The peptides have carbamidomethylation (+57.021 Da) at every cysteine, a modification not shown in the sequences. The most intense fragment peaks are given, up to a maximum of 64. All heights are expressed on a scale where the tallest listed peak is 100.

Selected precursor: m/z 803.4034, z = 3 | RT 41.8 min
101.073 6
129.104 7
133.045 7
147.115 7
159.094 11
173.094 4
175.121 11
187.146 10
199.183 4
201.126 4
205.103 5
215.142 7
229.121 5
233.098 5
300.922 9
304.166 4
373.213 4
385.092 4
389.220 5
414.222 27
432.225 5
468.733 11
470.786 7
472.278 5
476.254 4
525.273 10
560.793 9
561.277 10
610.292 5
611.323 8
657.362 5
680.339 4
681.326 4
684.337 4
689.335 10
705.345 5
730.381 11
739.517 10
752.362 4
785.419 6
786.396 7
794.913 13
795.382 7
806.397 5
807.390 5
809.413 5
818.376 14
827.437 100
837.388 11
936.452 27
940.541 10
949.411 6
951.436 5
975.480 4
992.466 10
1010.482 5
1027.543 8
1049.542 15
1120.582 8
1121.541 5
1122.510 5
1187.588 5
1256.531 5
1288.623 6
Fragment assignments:
147.115: y1
730.381: y7
827.437: y8
414.222: y8^2
1027.543: y10
1187.588: y11
1288.623: y12
680.339: y13^2
837.388: b7
936.452: b8
468.733: b8^2
1049.542: b9
525.273: b9^2
1120.582: b10
560.793: b10^2
611.323: b11^2
129.104: y1-H2O
201.126: y2-NH3
173.094: internal-AT
229.121: internal-EV
610.292: internal-PPTANE
101.073: immonium Q
133.045: immonium C(cam)
Call: IQHEEAEVIATCSLPPTANEAK 0.90
Modifications: only the fixed ones; Theoretical neutral mass: 2407.1689 Da; Precursor mass error: +8.1 ppm; Share of listed intensity explained: 53%; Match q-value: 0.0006; Order not fixed by the main ion series: I1-E7, S13-L14, P16-A21

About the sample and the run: Sample details: material: bacterial cells; medium: meat simulation medium; time: exponential growth phase. The digesting enzyme was trypsin. Precursors were fragmented using HCD; instrument: Q Exactive HF-X.